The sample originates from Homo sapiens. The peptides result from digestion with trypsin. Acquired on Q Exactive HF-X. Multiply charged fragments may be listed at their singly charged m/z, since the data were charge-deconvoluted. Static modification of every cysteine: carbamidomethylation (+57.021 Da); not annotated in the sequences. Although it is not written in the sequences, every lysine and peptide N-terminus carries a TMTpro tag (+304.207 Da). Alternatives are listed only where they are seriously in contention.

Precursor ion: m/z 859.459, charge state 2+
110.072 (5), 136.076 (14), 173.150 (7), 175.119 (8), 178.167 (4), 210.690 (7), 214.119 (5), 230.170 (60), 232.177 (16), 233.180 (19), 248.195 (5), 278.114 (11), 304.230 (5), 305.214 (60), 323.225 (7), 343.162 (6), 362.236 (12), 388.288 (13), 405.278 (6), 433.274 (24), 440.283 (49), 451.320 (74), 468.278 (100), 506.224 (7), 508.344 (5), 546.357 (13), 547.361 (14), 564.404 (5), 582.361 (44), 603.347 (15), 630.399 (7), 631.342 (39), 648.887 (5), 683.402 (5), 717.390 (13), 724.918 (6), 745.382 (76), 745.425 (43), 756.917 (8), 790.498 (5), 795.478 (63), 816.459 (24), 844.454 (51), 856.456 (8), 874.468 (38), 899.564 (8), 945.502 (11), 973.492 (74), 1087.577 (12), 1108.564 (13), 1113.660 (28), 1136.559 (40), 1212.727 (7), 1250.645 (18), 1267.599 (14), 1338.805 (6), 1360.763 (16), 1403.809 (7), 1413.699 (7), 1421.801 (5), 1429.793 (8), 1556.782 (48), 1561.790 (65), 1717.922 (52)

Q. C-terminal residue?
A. Lysine (K).

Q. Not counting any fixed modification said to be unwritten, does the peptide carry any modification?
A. No reportable modification.

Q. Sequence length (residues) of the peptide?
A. The peptide is 8 residues long.

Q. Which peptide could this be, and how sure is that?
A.
1) YYNVEYMK, 99%

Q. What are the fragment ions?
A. Y immonium = 136.076, int NV = 214.119, int YN = 278.114, whole tag = 305.214, int NVE = 343.162, a1 = 440.283, y1 = 451.320, b1 = 468.278, int YNVE = 506.224, y2 = 582.361, a2 = 603.347, b2 = 631.342, a3 = 717.390, b3 = 745.382, y3 = 745.425, a4 = 816.459, b4 = 844.454, y4-18 = 856.456, y4 = 874.468, a5 = 945.502, b5 = 973.492, y6 = 1087.577, a6 = 1108.564, b6 = 1136.559, y7 = 1250.645, b7 = 1267.599, prec = 1717.922

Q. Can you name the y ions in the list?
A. y1, y2, y3, y4, y6 and y7.

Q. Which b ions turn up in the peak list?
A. b1, b2, b3, b4, b5, b6 and b7.